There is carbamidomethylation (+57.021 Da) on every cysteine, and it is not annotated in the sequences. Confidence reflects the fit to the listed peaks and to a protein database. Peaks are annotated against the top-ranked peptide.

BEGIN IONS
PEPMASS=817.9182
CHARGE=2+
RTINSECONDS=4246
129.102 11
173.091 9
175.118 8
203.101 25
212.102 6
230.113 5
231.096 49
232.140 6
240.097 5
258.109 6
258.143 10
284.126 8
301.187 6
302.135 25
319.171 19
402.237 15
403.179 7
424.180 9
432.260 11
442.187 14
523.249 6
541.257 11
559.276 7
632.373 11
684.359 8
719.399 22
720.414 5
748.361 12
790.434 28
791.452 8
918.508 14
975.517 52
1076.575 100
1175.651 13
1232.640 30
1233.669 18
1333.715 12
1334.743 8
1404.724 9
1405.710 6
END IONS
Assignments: 1076.575 (y11), 975.517 (y10), 231.096 (b2), 1232.640 (y13), 790.434 (y8), 302.135 (b3), 203.101 (a2), 719.399 (y7), 319.171 (y3), 442.187 (b5-H2O), 918.508 (y9), 1175.651 (y12), 1333.715 (y14), 541.257 (b6-H2O), 432.260 (y4), 632.373 (y6), 258.143 (internal TGV), 173.091 (internal AT), 1404.724 (y15), 175.118 (y1), 284.126 (b3-H2O), 559.276 (b6), 403.179 (b4), 232.140 (y2), 212.102 (internal ATG-H2O), 230.113 (internal ATG)
Top candidate: TEATGVTGQASSLLSGR
Match confidence: 0.99
Mods: none; Chemical formula: C66H115N21O27; Matched intensity: 80%; Bond coverage: 14 of 16; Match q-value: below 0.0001; Observed mass: 1633.822 Da

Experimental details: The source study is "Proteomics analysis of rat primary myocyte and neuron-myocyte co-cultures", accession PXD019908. Species sampled: Rattus norvegicus. Digest: trypsin. Data were collected on Q Exactive.